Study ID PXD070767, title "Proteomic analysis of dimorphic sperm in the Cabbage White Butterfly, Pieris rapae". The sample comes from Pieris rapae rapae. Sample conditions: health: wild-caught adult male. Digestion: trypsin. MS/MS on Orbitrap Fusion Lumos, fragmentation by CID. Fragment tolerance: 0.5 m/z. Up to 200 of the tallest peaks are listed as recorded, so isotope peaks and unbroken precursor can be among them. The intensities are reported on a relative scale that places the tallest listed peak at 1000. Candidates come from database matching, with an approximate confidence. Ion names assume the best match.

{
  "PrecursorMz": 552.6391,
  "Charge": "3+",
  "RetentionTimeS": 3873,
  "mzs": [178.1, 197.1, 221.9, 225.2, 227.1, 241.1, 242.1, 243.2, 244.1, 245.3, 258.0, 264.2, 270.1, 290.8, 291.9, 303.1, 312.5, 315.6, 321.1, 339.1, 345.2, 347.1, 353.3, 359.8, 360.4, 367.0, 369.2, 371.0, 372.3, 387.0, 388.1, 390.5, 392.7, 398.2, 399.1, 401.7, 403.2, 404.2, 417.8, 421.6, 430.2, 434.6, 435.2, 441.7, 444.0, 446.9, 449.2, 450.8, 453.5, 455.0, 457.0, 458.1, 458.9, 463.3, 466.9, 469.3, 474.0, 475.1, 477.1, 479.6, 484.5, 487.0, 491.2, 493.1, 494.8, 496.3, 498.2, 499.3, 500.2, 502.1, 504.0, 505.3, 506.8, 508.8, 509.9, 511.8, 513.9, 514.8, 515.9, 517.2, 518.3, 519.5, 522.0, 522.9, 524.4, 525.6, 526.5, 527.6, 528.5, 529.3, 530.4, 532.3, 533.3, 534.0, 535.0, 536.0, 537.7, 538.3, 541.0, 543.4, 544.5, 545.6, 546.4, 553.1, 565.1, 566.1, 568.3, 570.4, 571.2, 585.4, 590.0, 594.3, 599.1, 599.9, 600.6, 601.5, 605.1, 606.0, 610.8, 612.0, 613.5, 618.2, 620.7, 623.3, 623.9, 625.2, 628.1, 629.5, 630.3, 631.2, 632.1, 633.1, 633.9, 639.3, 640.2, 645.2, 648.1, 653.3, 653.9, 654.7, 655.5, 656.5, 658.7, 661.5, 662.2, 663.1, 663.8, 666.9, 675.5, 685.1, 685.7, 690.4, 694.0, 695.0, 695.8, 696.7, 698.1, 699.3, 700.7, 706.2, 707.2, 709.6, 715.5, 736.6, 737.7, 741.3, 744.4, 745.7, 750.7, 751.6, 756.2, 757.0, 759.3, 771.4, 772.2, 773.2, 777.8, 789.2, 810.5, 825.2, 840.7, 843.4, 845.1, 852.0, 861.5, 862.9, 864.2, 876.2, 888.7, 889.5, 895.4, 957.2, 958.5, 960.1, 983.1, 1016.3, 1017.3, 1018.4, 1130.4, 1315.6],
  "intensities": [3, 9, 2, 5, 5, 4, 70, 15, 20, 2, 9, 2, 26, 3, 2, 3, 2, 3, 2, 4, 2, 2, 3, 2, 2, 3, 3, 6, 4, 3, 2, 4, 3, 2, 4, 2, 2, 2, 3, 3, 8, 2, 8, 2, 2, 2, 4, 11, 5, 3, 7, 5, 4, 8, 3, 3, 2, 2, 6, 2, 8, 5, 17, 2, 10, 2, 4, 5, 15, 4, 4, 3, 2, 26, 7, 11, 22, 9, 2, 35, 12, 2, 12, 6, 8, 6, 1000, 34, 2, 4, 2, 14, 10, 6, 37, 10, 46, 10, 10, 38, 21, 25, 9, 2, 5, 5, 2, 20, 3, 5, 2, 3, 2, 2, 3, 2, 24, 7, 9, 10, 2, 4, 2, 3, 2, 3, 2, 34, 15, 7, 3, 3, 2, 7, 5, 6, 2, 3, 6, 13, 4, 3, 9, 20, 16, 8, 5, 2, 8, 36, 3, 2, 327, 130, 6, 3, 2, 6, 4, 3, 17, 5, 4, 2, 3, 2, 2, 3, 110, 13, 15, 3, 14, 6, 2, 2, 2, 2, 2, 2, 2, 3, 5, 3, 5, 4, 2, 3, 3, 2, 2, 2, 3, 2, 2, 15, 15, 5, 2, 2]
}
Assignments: 244.1 -> y2 | 517.2 -> y5 | 508.8 -> y9^2 | 629.5 -> y11^2 | 694.0 -> y12^2 | 750.7 -> y13^2 | 270.1 -> b2 | 513.9 -> b8^2 | 242.1 -> a2 | 518.3 -> y5 isotope
Putative peptide: [Carbamidomethyl]-VLEKLPC[Carbamidomethyl]ELSSVPK [strong]
Mods: carbamidomethylation on the N-terminus and carbamidomethylation on C7
Molecular formula: C73H126N18O23S
Backbone bonds with an ion: 7 of 13
Observed mass: 1654.895 Da